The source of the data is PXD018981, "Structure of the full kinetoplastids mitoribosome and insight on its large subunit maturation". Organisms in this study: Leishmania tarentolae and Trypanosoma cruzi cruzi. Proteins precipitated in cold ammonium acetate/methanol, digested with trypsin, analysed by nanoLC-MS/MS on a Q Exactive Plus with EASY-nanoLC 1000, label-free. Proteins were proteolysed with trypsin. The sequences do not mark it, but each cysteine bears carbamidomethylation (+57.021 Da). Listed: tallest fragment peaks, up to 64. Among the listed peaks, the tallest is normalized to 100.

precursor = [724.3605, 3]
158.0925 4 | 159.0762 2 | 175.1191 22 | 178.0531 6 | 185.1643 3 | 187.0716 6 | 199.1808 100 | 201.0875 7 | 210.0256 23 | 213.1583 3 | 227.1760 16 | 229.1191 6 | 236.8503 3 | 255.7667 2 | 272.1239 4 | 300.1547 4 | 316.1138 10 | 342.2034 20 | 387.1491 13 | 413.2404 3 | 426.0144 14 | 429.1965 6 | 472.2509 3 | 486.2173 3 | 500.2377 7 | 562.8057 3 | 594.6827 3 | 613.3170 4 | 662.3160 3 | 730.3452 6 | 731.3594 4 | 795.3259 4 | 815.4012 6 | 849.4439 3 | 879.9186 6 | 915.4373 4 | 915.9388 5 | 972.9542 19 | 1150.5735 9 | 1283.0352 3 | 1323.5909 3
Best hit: LIDAEAVHGDEQAFWSARR - 99%
Modified residues: none; Calculated mass: 2170.0556 Da; Mass error: +1.9 ppm; Bonds covered: 9 of 18; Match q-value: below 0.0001
Marked peaks: a2 199.1808; y1 175.1191; b3 342.2034; y17²⁺ 972.9542; b2 227.1760; internal DAEA 387.1491; internal DAE 316.1138; y9 1150.5735; internal AE 201.0875; internal IDAE 429.1965; internal DA 187.0716; y12²⁺ 730.3452; y15²⁺ 879.9186; internal ID 229.1191; y14²⁺ 815.4012; y16²⁺ M+1 915.9388; y1-NH3 158.0925; y16²⁺ 915.4373; internal AEA 272.1239; internal IDA 300.1547; b6 613.3170; b4 413.2404; b8 849.4439; internal SA 159.0762